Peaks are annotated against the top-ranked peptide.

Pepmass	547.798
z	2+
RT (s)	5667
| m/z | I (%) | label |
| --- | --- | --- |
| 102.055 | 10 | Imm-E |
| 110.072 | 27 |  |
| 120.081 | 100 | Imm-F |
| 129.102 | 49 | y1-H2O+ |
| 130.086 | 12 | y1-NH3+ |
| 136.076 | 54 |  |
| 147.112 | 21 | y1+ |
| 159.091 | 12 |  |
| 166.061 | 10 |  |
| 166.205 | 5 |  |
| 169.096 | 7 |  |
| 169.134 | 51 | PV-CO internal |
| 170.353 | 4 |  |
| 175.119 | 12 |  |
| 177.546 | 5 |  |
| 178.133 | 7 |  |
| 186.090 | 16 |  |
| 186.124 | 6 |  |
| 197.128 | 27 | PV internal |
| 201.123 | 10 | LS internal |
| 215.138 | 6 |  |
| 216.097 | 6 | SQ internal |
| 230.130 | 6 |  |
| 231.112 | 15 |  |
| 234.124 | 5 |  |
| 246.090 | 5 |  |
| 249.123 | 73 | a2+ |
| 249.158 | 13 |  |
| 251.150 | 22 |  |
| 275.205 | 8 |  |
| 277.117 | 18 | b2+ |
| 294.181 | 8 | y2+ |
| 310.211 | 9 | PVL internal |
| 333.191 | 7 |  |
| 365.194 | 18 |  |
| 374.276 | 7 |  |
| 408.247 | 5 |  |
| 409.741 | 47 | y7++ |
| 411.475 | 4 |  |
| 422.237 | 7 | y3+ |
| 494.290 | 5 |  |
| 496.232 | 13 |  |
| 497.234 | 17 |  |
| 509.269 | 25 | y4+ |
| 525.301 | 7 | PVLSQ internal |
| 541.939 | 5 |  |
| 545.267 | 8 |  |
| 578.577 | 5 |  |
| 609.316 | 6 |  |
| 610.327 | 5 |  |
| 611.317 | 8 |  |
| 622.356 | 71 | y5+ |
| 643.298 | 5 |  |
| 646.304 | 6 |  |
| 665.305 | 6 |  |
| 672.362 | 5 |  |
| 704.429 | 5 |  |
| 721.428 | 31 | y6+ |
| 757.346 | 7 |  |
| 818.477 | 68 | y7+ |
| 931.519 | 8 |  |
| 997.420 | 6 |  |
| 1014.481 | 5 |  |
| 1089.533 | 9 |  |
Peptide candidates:
1. FEPVLSQFK | 99%
Mods: none; Chemical formula: C53H79N11O14; Theoretical neutral mass: 1093.5808 Da; Share of listed intensity explained: 61%; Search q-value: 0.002; Protein: Protein FAM151A (Fam151a, Q8QZW3); Location: 306-314; Peptide ends: one end was not made by the enzyme; Residues the ladder does not order: F1-E2

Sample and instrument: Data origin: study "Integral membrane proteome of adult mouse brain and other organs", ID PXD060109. Organism: Mus musculus. Sample details: genotype: wild type; material: spleen; extract: integral membrane fraction (carbonate-extracted); time: adult. Cleavage enzyme: trypsin.